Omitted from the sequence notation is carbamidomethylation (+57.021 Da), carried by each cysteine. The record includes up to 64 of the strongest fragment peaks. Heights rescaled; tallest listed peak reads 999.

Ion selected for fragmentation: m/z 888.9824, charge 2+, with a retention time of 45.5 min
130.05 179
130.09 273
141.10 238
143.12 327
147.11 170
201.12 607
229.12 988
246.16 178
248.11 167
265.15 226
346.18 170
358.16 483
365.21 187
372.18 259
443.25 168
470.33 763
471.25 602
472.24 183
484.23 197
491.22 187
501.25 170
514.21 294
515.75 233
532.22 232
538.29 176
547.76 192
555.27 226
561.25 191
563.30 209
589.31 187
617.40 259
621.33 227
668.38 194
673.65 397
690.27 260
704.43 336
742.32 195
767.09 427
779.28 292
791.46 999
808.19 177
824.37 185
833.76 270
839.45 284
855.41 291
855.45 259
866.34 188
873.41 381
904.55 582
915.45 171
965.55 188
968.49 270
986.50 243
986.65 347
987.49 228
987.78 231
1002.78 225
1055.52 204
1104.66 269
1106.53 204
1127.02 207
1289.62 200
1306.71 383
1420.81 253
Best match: VEELDSSLISSFPLLK (0.99)
PTMs: none
Mass error: -3.1 ppm
Matched intensity: 49%
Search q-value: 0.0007
Termini: one end was not made by the enzyme
Residues whose order the peaks leave open: D5-S6, S7-L8, P13-L15
Marked peaks:
- y1-NH3, 130.09
- y1, 147.11
- a2, 201.12
- b2, 229.12
- b3, 358.16
- int. EEL, 372.18
- y4, 470.33
- b4, 471.25
- y5, 617.40
- y6, 704.43
- b7-H2O, 742.32
- y7, 791.46
- y15^2+, 839.45
- b8-H2O, 855.41
- b8, 873.41
- y8, 904.55
- b9-H2O, 968.49
- b9, 986.50
- b10-H2O, 1055.52
- y10, 1104.66
- b12-H2O, 1289.62
- y12, 1306.71

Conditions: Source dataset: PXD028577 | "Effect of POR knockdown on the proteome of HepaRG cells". Sample from Homo sapiens. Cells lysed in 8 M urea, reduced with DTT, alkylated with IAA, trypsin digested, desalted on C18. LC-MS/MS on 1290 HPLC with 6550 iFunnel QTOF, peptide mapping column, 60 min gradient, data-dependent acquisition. Recorded for this sample: strain: HepaRG; material: differentiated HepaRG cells. enzyme=trypsin. Acquisition was done on 6550 iFunnel Q-TOF LC/MS.